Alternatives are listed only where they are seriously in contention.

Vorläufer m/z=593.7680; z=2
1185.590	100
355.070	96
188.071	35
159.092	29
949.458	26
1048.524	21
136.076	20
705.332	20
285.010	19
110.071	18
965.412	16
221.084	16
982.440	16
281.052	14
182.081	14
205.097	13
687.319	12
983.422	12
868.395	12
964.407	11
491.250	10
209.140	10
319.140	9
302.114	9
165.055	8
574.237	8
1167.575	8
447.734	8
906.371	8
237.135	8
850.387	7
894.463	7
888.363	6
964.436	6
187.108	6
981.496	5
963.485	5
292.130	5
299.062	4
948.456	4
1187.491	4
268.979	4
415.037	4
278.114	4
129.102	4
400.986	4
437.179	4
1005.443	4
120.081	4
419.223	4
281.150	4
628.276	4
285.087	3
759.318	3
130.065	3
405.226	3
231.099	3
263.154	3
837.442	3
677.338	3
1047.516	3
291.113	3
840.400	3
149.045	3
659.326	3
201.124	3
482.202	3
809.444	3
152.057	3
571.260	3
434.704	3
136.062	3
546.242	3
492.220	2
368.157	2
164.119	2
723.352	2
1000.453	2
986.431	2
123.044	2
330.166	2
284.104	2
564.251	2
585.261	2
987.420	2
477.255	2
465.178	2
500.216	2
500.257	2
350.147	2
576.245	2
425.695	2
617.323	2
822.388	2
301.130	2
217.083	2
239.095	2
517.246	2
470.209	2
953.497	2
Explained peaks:
205.097 → y1 +W
319.140 → y2 +N
482.202 → y3 +Y
231.099 → b2 +ET
368.157 → b3 +H
705.332 → b6 +SHI
868.395 → b7 +Y
434.704 → b7 2+
982.440 → b8 +N
301.130 → y2-H2O
302.114 → y2-NH3
465.178 → y3-NH3
470.209 → y7-NH3 2+
350.147 → b3-H2O
437.179 → b4-H2O
574.237 → b5-H2O
687.319 → b6-H2O
850.387 → b7-H2O
425.695 → b7-H2O 2+
964.436 → b8-H2O
965.412 → b8-NH3
677.338 → a6
840.400 → a7
585.261 → parent-NH3 2+
110.071 → imm. H
136.076 → imm. Y
159.092 → imm. W
Possible identities:
1. ETHSHIYNW	high, 99%
Molecular formula: C54H71N15O16; Monoisotopic mass: 1185.5203 Da; Error: +0.9 ppm; Explained intensity: 28%; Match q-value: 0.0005; Organism: Homo sapiens; Neutral mass: 1185.521 Da; Order not fixed by the main ion series: E1-T2, S4-I6

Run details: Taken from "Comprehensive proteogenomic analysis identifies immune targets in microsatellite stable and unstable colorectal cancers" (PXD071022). Biological source: Homo sapiens. The peptides were analyzed without enzymatic digestion. MS/MS acquired on Orbitrap Ascend.